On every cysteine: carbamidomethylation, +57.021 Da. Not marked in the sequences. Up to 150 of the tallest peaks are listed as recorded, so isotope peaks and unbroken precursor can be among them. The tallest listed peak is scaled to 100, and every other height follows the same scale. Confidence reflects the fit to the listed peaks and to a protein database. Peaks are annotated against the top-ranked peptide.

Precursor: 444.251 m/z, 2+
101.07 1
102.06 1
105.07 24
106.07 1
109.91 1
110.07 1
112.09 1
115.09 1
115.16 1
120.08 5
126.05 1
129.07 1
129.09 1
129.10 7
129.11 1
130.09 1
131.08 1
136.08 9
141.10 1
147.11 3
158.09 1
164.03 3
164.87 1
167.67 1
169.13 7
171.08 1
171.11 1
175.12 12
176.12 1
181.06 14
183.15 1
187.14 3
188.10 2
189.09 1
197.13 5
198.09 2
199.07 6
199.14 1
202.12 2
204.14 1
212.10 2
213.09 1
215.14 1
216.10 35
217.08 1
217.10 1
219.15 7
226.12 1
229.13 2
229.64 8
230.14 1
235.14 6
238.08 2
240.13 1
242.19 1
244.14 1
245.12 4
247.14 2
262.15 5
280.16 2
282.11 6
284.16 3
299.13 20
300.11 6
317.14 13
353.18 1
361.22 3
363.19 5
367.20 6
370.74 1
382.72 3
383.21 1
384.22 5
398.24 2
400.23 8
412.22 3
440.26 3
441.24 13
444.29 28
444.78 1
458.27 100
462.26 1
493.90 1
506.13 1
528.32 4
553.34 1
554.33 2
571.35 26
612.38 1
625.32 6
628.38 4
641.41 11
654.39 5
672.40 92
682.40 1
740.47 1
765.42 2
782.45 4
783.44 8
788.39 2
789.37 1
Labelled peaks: 101.07 = imm(Q); 112.09 = imm(R-NH3); 129.11 = imm(R); 158.09 = y1-NH3; 169.13 = int PV-CO; 175.12 = y1; 176.12 = y1 isotope; 187.14 = int TL-CO; 188.10 = a2; 197.13 = int PV; 198.09 = b2-H2O; 199.07 = b2-NH3; 215.14 = int TL; 216.10 = b2; 217.10 = b2 isotope; 229.64 = y4^2+; 230.14 = y4^2+ isotope; 244.14 = y2-H2O; 245.12 = y2-NH3; 262.15 = y2; 284.16 = int PVS; 299.13 = b3-H2O; 300.11 = b3-NH3; 317.14 = b3; 361.22 = y3; 412.22 = b4-H2O; 440.26 = y4-H2O; 441.24 = y4-NH3; 458.27 = y4; 553.34 = y5-H2O; 554.33 = y5-NH3; 571.35 = y5; 654.39 = y6-H2O; 672.40 = y6; 782.45 = y7-H2O; 783.44 = y7-NH3
Peptide matches:
#1 SQTLPVSR 99%
Modifications: none; Molecular formula: C37H66N12O13; Calculated monoisotopic mass: 886.4872 Da; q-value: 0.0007; Observed mass: 886.487 Da

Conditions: The sample was digested using trypsin. Acquisition was done on Orbitrap Fusion Lumos.